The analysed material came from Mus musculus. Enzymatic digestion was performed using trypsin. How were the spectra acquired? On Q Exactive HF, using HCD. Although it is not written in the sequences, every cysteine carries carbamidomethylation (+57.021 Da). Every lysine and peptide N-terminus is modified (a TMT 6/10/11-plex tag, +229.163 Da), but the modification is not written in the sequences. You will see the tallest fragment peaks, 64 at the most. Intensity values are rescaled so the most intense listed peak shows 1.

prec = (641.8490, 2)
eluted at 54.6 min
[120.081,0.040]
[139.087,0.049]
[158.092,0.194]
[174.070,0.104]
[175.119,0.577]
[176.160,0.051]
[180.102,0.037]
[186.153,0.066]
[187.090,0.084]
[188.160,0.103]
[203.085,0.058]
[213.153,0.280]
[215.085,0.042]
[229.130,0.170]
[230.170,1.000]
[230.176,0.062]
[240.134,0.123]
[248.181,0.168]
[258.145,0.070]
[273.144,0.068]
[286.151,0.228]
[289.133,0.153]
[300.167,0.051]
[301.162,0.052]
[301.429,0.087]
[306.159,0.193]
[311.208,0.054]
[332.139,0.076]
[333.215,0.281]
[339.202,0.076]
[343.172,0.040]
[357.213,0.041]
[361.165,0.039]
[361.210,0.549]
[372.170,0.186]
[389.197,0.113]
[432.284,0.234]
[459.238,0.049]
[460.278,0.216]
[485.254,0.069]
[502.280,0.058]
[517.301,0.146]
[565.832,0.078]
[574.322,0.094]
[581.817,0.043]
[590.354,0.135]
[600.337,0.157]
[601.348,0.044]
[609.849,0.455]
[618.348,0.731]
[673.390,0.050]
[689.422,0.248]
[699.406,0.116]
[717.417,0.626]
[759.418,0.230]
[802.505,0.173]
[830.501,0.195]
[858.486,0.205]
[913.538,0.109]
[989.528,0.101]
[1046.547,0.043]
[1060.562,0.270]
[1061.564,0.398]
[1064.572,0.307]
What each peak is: 175.119 y1 +R, 306.159 y2 +M, 361.210 b1 +M, 460.278 b2 +V, 517.301 b3 +G, 618.348 b4 +T, 717.417 b5 +V, 830.501 b6 +I, 158.092 y1-17, 289.133 y2-17, 389.197 y3-64, 502.280 y4-64, 601.348 y5-64, 759.418 y7-64, 858.486 y8-64, 600.337 b4-18, 699.406 b5-18, 913.538 b7-64, 333.215 a1, 432.284 a2, 590.354 a4, 689.422 a5, 802.505 a6, 609.849 parent-64(2+), 240.134 internal VGT-18, 258.145 internal VGT, 357.213 internal VGTV, 230.170 cleaved tag
Putative peptide: MVGTVIM(ox)MR, confident, 98%
Mods: oxidation on M7
Molecular formula: C51[13C]4H100N13[15N]O14S3
Calculated monoisotopic mass: 1281.6810 Da
Share of listed intensity explained: 66%
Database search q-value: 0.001
Source protein: Hippocalcin-like protein 4 (Hpcal4, Q8BGZ1)
Location: 131-139
Precursor neutral mass: 1281.683 Da
Order not shown by the fragments: none